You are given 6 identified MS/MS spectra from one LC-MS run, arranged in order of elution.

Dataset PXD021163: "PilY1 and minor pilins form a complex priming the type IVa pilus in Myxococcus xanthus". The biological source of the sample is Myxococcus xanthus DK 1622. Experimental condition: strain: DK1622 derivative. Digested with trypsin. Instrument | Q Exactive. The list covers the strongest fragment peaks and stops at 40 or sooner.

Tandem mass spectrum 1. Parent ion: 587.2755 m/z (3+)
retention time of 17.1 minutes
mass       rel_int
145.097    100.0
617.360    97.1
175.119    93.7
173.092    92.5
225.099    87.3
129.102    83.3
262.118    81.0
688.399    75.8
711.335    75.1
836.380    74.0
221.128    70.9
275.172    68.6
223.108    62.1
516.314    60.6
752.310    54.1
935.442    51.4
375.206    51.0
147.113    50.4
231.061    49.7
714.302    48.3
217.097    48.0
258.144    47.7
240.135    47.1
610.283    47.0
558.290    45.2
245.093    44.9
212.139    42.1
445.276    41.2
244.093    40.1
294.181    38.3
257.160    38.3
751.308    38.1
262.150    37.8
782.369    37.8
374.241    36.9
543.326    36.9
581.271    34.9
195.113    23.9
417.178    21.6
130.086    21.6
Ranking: {"SHSSSLDDDQATAAVQK": 0.99}
Chemical formula: C70H114N22O31
Monoisotopic mass: 1758.8020 Da
Organism: Myxococcus xanthus
Precursor neutral mass: 1758.805 Da
Fragment assignments: {"147.113": "y(1)+", "275.172": "y(2)+", "374.241": "y(3)+", "445.276": "y(4)+", "516.314": "y(5)+", "617.360": "y(6)+", "688.399": "y(7)+", "581.271": "y(11)++", "225.099": "b(2)+", "714.302": "b(7)+", "129.102": "y(1)-H2O+", "130.086": "y(1)-NH3+", "257.160": "y(2)-H2O+", "258.144": "y(2)-NH3+"}

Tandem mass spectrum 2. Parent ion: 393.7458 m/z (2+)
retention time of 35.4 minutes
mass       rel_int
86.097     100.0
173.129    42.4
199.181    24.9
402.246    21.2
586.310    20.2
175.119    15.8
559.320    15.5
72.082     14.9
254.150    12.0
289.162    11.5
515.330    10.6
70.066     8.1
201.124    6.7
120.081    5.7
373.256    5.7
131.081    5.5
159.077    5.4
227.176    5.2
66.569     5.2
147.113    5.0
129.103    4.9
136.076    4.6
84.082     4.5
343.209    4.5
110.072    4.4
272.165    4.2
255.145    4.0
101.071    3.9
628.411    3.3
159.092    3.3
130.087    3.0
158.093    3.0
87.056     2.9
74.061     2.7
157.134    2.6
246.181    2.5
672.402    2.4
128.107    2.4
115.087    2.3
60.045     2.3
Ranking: {"GTLILGGR": 0.99}
Chemical formula: C34H63N11O10
Monoisotopic mass: 785.4759 Da
Organism: Myxococcus xanthus
Precursor neutral mass: 785.477 Da
Fragment assignments: {"175.119": "y(1)+", "289.162": "y(3)+", "402.246": "y(4)+", "515.330": "y(5)+", "628.411": "y(6)+", "159.077": "b(2)+", "158.093": "y(1)-NH3+", "254.150": "b(3)-H2O+", "131.081": "a(2)+", "199.181": "internal-LI-CO", "227.176": "internal-LI", "74.061": "immonium T", "86.097": "immonium L/I"}

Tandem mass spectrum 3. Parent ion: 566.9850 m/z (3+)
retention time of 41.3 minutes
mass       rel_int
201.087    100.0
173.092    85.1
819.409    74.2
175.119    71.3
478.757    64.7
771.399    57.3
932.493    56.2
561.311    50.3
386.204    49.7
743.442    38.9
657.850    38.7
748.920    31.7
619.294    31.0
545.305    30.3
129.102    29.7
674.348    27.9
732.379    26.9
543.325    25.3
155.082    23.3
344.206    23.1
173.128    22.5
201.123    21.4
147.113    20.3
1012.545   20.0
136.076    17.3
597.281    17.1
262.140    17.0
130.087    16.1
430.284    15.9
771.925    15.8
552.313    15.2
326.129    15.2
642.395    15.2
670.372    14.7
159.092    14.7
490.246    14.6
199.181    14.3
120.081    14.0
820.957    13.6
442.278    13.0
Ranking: {"RFNLRPGDTVTGPIR": 0.99}
Chemical formula: C74H123N25O21
Monoisotopic mass: 1697.9325 Da
Organism: Myxococcus xanthus
Precursor neutral mass: 1697.933 Da
Fragment assignments: {"175.119": "y(1)+", "442.278": "y(4)+", "543.325": "y(5)+", "642.395": "y(6)+", "743.442": "y(7)+", "1012.545": "y(10)+", "771.925": "y(14)++", "344.206": "b(5)++", "478.757": "b(8)++", "657.850": "b(12)++", "561.311": "precursor-NH3+++", "120.081": "immonium F"}
Likely interfering peptide: AELSIEEVDK (2+, m/z 566.79): y(1)+ 147.113, b(2)+ 201.087, y(2)+ 262.140, y(5)+ 619.294, y(6)+ 732.379, y(7)+ 819.409, y(8)+ 932.493

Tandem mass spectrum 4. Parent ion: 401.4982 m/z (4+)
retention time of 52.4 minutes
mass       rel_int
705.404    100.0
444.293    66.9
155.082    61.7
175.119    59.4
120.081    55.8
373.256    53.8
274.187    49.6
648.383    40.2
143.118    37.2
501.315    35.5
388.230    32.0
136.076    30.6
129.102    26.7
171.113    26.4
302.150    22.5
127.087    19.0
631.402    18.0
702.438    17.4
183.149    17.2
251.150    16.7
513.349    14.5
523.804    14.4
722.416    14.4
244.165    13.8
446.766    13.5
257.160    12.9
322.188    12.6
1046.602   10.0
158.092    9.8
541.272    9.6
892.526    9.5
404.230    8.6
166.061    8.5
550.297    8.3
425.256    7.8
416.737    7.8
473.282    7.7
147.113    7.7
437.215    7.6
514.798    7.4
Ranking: {"LKLEHGLTPGLAVVR": 0.90}
Chemical formula: C73H127N21O19
Monoisotopic mass: 1601.9617 Da
Organism: Myxococcus xanthus
Precursor neutral mass: 1601.964 Da
Fragment assignments: {"175.119": "y(1)+", "274.187": "y(2)+", "373.256": "y(3)+", "444.293": "y(4)+", "892.526": "b(8)+", "446.766": "b(8)++", "1046.602": "b(10)+", "523.804": "b(10)++", "158.092": "y(1)-NH3+", "257.160": "y(2)-NH3+", "514.798": "b(10)-H2O++", "437.215": "internal-LEHG"}

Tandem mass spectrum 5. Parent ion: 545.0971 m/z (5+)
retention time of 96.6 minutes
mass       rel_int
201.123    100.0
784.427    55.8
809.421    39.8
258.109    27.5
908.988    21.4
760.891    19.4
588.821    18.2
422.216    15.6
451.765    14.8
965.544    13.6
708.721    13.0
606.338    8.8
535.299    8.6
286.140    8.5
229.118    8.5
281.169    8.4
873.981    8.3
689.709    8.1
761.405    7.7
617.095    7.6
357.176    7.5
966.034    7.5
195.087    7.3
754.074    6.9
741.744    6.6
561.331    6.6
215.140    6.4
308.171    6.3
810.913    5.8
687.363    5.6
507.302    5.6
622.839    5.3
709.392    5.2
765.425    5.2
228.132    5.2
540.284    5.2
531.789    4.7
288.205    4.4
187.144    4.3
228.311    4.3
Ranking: {"AADIGAVGHLAKPFELNDLLDMVRR": 0.99}
Chemical formula: C120H197N35O35S
Monoisotopic mass: 2720.4432 Da
Organism: Myxococcus xanthus
Precursor neutral mass: 2720.449 Da
Fragment assignments: {"561.331": "y(4)+", "281.169": "y(4)++", "451.765": "y(7)++", "622.839": "y(10)++", "687.363": "y(11)++", "760.891": "y(12)++", "809.421": "y(13)++", "908.988": "y(15)++", "606.338": "y(15)+++", "965.544": "y(16)++", "689.709": "y(17)+++", "708.721": "y(18)+++", "741.744": "y(19)+++", "765.425": "y(20)+++", "784.427": "y(21)+++", "258.109": "b(3)+", "195.087": "internal-GH", "201.123": "internal-DI-CO", "228.132": "internal-LN", "229.118": "internal-DI", "286.140": "internal-DIG", "308.171": "internal-GHL", "357.176": "internal-ELN"}

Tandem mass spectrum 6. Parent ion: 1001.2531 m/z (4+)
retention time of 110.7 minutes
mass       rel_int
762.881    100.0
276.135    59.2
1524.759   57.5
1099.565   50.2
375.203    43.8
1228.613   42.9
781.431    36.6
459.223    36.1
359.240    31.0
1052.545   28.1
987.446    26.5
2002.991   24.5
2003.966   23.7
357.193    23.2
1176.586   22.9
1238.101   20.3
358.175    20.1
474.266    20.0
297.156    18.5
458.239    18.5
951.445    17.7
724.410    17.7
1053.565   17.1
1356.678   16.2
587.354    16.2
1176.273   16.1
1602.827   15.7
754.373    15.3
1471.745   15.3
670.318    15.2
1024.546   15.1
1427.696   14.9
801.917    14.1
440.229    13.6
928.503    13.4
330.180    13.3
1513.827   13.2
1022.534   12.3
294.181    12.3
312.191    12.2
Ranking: {"QFVTPLTFQALSGHPVLTDYFDPAQEGNFGHLDLAR": 0.90}
Chemical formula: C184H269N47O54
Monoisotopic mass: 4000.9748 Da
Organism: Myxococcus xanthus
Precursor neutral mass: 4000.983 Da
Fragment assignments: {"359.240": "y(3)+", "474.266": "y(4)+", "587.354": "y(5)+", "294.181": "y(5)++", "724.410": "y(6)+", "781.431": "y(7)+", "928.503": "y(8)+", "1099.565": "y(10)+", "1228.613": "y(11)+", "1356.678": "y(12)+", "1427.696": "y(13)+", "1524.759": "y(14)+", "762.881": "y(14)++", "1238.101": "y(22)++", "276.135": "b(2)+", "375.203": "b(3)+", "1024.546": "y(9)-H2O+", "670.318": "y(12)-NH3++", "754.373": "y(14)-NH3++", "357.193": "b(3)-H2O+", "358.175": "b(3)-NH3+", "458.239": "b(4)-H2O+", "459.223": "b(4)-NH3+", "297.156": "internal-PAQ", "312.191": "internal-TPL"}